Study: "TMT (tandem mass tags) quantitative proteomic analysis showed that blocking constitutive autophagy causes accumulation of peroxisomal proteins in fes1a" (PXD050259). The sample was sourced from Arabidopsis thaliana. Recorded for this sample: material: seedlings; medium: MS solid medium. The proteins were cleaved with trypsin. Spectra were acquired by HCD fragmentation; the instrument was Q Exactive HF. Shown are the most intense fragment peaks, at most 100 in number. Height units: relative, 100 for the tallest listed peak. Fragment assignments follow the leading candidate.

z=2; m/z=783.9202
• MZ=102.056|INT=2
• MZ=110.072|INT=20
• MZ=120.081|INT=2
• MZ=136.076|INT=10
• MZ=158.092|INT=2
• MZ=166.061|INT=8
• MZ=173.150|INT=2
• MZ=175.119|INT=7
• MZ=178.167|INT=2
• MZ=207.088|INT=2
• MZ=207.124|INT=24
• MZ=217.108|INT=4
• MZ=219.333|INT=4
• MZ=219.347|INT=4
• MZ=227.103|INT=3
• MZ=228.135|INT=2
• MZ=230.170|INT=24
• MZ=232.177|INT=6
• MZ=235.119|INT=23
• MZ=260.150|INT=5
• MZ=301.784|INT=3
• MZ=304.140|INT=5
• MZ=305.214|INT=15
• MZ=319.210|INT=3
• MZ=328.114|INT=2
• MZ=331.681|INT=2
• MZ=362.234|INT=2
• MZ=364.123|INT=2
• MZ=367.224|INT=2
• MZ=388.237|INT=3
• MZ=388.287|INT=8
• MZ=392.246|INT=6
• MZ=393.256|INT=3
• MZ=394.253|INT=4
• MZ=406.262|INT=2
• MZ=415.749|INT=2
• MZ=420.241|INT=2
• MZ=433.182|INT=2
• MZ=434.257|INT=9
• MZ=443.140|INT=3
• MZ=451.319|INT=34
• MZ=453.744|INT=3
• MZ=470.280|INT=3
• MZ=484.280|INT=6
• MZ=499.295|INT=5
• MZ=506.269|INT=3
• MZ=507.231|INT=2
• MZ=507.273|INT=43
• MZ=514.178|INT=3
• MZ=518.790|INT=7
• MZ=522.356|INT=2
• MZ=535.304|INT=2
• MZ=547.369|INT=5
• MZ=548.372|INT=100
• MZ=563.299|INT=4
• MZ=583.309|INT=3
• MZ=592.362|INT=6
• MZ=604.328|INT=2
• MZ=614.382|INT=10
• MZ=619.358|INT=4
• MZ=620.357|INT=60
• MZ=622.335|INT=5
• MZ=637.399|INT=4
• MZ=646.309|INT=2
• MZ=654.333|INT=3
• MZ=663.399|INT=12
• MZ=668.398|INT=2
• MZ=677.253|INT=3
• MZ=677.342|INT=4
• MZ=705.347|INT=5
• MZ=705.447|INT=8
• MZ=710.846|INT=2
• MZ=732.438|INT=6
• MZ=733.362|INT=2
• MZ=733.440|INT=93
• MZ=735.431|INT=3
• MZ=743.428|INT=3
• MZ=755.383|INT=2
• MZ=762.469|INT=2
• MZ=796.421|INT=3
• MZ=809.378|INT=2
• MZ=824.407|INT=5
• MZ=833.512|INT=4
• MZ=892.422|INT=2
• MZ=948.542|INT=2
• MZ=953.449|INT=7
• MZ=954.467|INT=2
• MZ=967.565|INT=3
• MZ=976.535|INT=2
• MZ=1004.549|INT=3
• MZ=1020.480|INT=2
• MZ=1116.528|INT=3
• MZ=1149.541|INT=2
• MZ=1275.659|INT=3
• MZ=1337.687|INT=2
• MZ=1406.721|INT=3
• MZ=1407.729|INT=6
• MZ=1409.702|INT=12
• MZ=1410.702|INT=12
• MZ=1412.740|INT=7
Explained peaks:
451.319 → y1
305.214 → tag ion
136.076 → imm. Y
614.382 → y2
434.257 → b1
953.449 → b6
824.407 → b5
677.342 → b4
563.299 → b2
743.428 → y3
1004.549 → y6
796.421 → a5
1116.528 → b7
406.262 → a1
120.081 → imm. F
102.056 → imm. E
535.304 → a2
Rank 1: (tmtpro)-EEGGFEYK(tmtpro)
Estimated probability: 90%
Modified residues: a TMTpro tag on the N-terminus and a TMTpro tag on K8
Error: +2.3 ppm
Explained intensity: 15%
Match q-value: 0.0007
Protein: Coatomer subunit gamma (At4g34450, Q0WW26)
Position in protein: 412-419
Protein's organism: Arabidopsis thaliana
Measured neutral mass: 1565.826 Da
Order not shown by the fragments: none